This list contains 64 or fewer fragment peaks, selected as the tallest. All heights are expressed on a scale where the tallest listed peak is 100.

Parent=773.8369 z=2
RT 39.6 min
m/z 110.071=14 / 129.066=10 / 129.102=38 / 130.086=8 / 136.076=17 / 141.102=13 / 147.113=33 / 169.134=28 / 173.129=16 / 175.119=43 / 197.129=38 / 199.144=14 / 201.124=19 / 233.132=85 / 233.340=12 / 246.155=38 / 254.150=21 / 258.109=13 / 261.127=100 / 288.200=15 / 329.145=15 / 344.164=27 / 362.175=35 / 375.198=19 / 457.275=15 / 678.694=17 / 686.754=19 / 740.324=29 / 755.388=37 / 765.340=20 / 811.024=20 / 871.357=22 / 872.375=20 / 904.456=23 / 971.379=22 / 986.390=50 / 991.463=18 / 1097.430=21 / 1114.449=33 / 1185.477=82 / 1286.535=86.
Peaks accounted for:
175.12  y1
246.16  y2
375.20  y3
740.32  y6
871.36  y7
986.39  y8
1114.45  y9
1185.48  y10
1286.54  y11
261.13  b2
362.18  b3
1097.43  y9-NH3
197.13  b2-CH4SO
344.16  b3-H2O
233.13  a2
136.08  imm(Y)
Ranked matches:
1) M(ox)LTAQDMSYDEAR (99%)
PTMs: oxidation on M1; Molecular formula: C62H99N17O25S2; Matched intensity: 60%; Bond coverage: 9 of 12; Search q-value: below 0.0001; Protein's organism: Mus musculus

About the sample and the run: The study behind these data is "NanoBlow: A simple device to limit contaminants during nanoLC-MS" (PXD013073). The analysed material came from Mus musculus. Experimental condition: material: brain tryptic digest; dose: 100 ng peptide injected. The proteins underwent trypsin digestion. The fragmentation method was HCD, and the measurements were made on Q Exactive.